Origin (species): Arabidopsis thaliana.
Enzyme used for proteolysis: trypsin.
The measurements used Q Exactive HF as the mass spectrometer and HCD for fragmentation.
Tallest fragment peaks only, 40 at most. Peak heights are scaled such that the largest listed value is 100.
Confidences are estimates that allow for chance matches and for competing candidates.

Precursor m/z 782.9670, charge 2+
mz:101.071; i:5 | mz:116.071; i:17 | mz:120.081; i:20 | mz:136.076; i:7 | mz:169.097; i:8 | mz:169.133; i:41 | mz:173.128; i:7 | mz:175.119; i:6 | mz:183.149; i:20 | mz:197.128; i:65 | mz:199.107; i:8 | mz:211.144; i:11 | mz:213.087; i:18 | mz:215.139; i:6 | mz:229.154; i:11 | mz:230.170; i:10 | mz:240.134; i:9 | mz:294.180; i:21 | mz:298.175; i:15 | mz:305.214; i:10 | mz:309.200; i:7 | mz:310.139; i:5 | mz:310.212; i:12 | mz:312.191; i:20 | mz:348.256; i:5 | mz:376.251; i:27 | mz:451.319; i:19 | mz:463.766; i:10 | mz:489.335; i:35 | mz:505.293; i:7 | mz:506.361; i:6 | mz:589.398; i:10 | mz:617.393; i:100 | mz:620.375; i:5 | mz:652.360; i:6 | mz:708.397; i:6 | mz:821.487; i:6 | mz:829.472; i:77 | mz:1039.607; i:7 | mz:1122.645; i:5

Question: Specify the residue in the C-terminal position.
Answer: The residue is proline (P).

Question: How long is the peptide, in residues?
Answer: A total of 12 residues.

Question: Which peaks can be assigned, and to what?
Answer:
ion	m/z
Imm-Q	101.071
y1	116.071
internal-PV-CO	169.133
internal-PV	197.128
internal-TP	199.107
y2-H2O	211.144
internal-PD	213.087
internal-IT	215.139
y2	229.154
internal-PIT-H2O	294.180
internal-TPV	298.175
tag ion	305.214
internal-PDP	310.139
y3-H2O	310.212
internal-PIT	312.191
a1	348.256
b1	376.251
b2	489.335
a3	589.398
b3	617.393
b5	829.472
b7	1039.607
b8-H2O	1122.645

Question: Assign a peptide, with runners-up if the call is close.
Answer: [+304.2071]-ALQPDPITPVIP [confident]

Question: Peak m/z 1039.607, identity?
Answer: The signal at m/z 1039.607 is annotated b7: the first 7 residues (ALQPDPI), charge 1+.